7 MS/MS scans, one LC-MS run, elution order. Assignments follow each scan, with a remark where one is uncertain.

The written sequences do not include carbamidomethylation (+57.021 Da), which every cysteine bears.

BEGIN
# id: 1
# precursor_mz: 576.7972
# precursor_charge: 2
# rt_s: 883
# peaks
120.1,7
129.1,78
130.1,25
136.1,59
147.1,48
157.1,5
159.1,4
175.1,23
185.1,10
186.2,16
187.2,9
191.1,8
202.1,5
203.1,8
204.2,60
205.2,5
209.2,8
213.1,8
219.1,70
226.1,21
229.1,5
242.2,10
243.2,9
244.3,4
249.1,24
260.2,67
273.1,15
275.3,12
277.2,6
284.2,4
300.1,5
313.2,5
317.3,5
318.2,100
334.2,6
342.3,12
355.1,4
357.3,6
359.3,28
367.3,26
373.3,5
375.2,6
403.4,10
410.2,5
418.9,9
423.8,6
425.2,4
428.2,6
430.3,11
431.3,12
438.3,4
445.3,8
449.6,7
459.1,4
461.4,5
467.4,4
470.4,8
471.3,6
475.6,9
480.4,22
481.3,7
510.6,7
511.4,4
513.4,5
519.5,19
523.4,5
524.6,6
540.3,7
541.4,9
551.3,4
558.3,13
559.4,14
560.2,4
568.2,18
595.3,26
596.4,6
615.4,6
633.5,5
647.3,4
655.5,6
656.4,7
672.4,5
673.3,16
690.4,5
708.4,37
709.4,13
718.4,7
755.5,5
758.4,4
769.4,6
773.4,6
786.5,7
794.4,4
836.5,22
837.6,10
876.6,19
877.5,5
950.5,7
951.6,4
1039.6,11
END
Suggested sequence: DSNKLDLYGK (prob. 0.99)
Modifications: none
Mass error: -2.1 ppm
Share of listed intensity explained: 44%
Backbone bonds with an ion: 9 of 9
From protein: Putative outer membrane porin protein NmpC (nmpC, P21420)
Position in protein: 30-39
Residues whose order the peaks leave open: none
Labelled peaks: 129.1: y1-H2O, 136.1: imm Y, 147.1: y1, 175.1: a2, 185.1: b2-H2O, 186.2: y2-H2O, 203.1: b2, 204.2: y2, 300.1: b3-NH3, 367.3: y3, 418.9: y7++, 428.2: b4-NH3, 445.3: b4, 480.4: y4, 481.3: y4 isotope, 519.5: y9++, 540.3: b5-H2O, 541.4: b5-NH3, 558.3: b5, 595.3: y5, 596.4: y5 isotope, 656.4: b6-NH3, 673.3: b6, 690.4: y6-H2O, 708.4: y6, 709.4: y6 isotope, 769.4: b7-NH3, 786.5: b7, 836.5: y7, 837.6: y7 isotope, 950.5: y8, 951.6: y8 isotope

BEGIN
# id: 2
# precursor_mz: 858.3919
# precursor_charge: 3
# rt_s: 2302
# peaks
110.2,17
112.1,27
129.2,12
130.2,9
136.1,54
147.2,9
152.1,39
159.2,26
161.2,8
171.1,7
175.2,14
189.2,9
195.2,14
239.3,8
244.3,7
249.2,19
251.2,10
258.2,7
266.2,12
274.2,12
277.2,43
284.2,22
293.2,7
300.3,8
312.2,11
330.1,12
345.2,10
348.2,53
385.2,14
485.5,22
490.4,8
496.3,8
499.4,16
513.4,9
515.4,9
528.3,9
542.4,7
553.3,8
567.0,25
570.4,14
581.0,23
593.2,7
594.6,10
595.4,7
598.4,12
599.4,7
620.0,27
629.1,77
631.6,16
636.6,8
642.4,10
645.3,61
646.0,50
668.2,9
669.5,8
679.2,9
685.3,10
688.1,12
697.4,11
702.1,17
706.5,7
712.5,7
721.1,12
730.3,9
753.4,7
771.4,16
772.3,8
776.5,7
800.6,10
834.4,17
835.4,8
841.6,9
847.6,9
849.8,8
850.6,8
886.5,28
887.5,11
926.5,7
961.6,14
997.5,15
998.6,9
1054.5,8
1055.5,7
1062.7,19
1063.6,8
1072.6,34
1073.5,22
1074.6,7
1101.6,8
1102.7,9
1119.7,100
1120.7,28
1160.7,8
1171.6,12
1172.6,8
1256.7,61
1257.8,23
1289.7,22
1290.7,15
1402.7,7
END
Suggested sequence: TSEELHHYYEIVWDEEQTHK (prob. 0.99)
Modifications: none
Mass error: +1.3 ppm
Share of listed intensity explained: 44%
Backbone bonds with an ion: 15 of 19
From protein: UPF0227 protein YcfP (ycfP, P0A8E3)
Position in protein: 143-162
Residues whose order the peaks leave open: T1-S2, E3-H6
Labelled peaks: 110.2: imm H, 129.2: y1-H2O, 136.1: imm Y, 147.2: y1, 159.2: imm W, 161.2: a2, 171.1: b2-H2O, 189.2: b2, 266.2: y2-H2O, 284.2: y2, 300.3: b3-H2O, 385.2: y3, 496.3: y4-NH3, 499.4: b8++, 513.4: y4, 542.4: b5-H2O, 581.0: b9++ or y13+++, 642.4: y5, 645.3: b10++, 669.5: a6, 697.4: b6, 702.1: b11++, 753.4: y6-H2O, 771.4: y6, 772.3: y6 isotope, 834.4: b7, 835.4: b7 isotope, 886.5: y7, 887.5: y7 isotope, 997.5: b8, 998.6: b8 isotope, 1054.5: y8-H2O, 1072.6: y8, 1073.5: y8 isotope, 1119.7: y17-H2O++, 1160.7: b9, 1171.6: y9, 1172.6: y9 isotope, 1289.7: b10, 1290.7: b10 isotope, 1402.7: b11

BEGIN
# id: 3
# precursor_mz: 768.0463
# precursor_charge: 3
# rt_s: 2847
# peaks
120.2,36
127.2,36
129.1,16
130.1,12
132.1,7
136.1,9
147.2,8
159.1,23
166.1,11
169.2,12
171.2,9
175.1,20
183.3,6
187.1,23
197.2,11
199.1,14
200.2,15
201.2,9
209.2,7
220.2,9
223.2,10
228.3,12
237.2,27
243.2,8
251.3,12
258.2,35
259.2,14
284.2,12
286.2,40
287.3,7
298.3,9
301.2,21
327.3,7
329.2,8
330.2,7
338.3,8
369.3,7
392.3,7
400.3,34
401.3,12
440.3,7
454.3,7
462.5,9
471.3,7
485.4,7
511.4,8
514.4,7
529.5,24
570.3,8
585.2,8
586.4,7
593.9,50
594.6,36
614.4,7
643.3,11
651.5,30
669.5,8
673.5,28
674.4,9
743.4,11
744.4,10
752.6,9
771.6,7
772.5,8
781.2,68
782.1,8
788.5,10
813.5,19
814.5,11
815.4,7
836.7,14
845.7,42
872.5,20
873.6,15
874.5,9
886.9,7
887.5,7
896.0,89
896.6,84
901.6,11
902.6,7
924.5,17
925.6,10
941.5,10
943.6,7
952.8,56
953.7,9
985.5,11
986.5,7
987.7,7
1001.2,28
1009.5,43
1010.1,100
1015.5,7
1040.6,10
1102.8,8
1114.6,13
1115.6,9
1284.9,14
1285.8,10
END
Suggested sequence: none found

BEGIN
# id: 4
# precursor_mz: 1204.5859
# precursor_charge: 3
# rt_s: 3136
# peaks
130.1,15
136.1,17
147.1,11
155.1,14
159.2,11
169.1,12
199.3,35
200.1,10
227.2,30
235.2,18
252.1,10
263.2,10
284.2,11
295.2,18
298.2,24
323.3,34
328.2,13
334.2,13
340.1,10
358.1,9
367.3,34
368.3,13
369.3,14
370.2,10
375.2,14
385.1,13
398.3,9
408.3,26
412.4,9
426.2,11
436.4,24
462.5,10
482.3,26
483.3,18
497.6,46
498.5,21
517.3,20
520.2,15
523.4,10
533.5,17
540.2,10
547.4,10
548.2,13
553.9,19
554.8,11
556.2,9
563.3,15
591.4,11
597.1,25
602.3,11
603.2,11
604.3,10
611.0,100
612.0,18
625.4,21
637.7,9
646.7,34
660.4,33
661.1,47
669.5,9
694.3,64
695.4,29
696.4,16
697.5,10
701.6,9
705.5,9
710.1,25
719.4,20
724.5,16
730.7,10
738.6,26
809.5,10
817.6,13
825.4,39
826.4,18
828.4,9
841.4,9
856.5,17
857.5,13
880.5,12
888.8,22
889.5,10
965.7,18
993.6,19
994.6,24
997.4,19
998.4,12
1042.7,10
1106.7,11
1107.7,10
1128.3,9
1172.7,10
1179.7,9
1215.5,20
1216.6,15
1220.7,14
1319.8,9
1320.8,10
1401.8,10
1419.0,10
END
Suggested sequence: IIAVGHQHHLNVVGWNPGPALSVSMGDMPDDGYK (prob. 0.99)
Modifications: none
Mass error: -2.5 ppm
Share of listed intensity explained: 45%
Backbone bonds with an ion: 20 of 33
Residues whose order the peaks leave open: V4-H6, W15-N16, P17-G18, P19-V23, S24-M25, G26-D27, P29-D30, G32-Y33
Labelled peaks: 130.1: y1-NH3, 136.1: imm Y, 147.1: y1, 159.2: imm W, 199.3: a2, 227.2: b2, 298.2: b3, 367.3: y3, 482.3: y4, 497.6: b9++, 553.9: b10++, 591.4: b6, 611.0: b11++, 660.4: b12++, 694.3: y6, 695.4: y6 isotope, 710.1: b13++, 719.4: b7, 738.6: b14++, 825.4: y7, 826.4: y7 isotope, 856.5: b8, 888.8: b16++, 965.7: b18++, 993.6: b9, 997.4: y9, 998.4: y9 isotope, 1215.5: y11, 1216.6: y11 isotope, 1220.7: b11, 1319.8: b12

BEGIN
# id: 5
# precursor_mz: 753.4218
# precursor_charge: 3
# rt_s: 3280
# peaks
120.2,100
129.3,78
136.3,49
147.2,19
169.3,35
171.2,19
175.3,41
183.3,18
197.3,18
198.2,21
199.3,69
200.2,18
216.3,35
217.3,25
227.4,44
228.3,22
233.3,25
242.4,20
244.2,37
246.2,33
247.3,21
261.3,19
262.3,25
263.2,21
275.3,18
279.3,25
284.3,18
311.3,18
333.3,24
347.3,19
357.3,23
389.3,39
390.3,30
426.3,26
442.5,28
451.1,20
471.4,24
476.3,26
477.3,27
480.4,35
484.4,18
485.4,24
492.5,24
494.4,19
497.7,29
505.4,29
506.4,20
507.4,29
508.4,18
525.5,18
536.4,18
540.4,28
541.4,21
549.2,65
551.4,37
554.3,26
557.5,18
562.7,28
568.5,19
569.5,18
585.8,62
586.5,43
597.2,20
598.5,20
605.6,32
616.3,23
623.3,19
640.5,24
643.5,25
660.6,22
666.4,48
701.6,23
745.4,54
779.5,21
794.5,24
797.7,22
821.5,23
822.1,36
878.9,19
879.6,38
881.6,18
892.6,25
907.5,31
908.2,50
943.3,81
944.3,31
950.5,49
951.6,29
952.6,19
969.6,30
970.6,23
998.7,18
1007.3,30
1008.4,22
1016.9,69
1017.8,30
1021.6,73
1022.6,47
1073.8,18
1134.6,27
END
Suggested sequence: LGIKLDKDQLIAGVQDAFADK (prob. 0.99)
Modifications: none
Mass error: +5.2 ppm
Share of listed intensity explained: 25%
Backbone bonds with an ion: 15 of 20
From protein: FKBP-type peptidyl-prolyl cis-trans isomerase FkpA (fkpA, P65765)
Position in protein: 70-90
Residues whose order the peaks leave open: L1-G2, K4-L5, K7-D8, Q9-L10, G13-V14
Labelled peaks: 120.2: imm F, 129.3: y1-H2O, 147.2: y1, 171.2: b2, 262.3: y2, 284.3: b3, 333.3: y3, 442.5: b8++, 480.4: y4, 507.4: b5-H2O, 525.5: b5, 551.4: y5, 640.5: b6, 666.4: y6, 794.5: y7, 950.5: y9, 951.6: y9 isotope, 1021.6: y10, 1022.6: y10 isotope, 1134.6: y11

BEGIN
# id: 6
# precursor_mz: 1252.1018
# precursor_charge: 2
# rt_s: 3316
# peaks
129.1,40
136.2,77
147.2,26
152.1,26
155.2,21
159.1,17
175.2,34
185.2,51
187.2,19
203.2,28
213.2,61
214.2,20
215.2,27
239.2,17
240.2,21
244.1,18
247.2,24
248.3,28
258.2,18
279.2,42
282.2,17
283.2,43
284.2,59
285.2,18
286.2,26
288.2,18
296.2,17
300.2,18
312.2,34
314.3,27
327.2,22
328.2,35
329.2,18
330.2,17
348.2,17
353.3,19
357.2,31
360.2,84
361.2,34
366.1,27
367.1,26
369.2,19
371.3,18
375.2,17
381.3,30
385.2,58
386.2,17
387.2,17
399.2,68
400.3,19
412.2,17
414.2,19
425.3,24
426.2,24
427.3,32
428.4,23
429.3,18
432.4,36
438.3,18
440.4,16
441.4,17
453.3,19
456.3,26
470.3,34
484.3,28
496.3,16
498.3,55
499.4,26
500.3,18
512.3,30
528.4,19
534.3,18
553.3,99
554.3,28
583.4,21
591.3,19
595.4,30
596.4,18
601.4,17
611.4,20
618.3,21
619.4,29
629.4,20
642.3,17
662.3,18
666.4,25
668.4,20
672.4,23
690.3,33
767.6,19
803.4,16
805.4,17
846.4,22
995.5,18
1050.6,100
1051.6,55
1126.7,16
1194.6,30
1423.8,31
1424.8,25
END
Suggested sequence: IVM(ox)MSSVTGDMVADPGETAYALTK (prob. 0.60); alternatively IVMMSSVTGDM(ox)VADPGETAYALTK (prob. 0.20); alternatively IVMM(ox)SSVTGDMVADPGETAYALTK (prob. 0.10)
From protein: Oxidoreductase UcpA (ucpA, Q8XBJ4)
Position in protein: 136-159
Labelled peaks (top candidate): 129.1: y1-H2O, 136.2: imm Y, 147.2: y1, 185.2: a2, 213.2: b2, 248.3: y2, 360.2: b3, 432.4: y4, 595.4: y5, 666.4: y6, 668.4: y13++, 767.6: y7, 1050.6: y10, 1051.6: y10 isotope

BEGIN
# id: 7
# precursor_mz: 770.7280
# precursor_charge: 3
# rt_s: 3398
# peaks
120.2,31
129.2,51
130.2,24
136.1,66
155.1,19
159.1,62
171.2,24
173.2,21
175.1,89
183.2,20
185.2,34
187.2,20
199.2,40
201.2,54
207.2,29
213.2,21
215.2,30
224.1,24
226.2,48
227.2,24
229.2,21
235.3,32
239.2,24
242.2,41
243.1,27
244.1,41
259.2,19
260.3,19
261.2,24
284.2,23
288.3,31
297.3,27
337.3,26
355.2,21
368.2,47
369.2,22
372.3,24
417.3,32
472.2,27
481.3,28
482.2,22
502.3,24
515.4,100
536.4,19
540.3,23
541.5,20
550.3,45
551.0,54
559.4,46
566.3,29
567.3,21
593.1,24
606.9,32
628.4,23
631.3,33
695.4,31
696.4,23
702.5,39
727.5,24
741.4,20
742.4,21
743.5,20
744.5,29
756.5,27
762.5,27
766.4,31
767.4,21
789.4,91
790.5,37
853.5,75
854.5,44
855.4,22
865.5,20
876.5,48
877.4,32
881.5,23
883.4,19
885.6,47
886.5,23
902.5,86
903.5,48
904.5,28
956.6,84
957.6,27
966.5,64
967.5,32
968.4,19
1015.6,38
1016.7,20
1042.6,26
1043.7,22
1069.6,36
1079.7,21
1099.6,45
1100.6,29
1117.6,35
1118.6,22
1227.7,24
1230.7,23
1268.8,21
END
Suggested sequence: no peptide assigned

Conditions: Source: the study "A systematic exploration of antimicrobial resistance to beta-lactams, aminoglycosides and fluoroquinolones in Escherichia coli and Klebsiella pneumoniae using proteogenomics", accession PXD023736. This sample is of Escherichia coli origin. Clinical Escherichia coli and Klebsiella pneumoniae isolates were profiled by whole genome sequencing, broth microdilution susceptibility testing and shotgun proteomics to see which antimicrobial resistance proteins can be detected by LC-MS/MS and explain resistance to beta-lactams, aminoglycosides and fluoroquinolones. Protein abundances, including porins, were compared between resistant and susceptible isolates. The sample: material: cell pellet; medium: Mueller-Hinton II broth; time: overnight culture. Proteins were digested with trypsin. The instrument was Orbitrap Fusion Lumos, and the fragmentation method was HCD. Fragment tolerance: 0.5 m/z.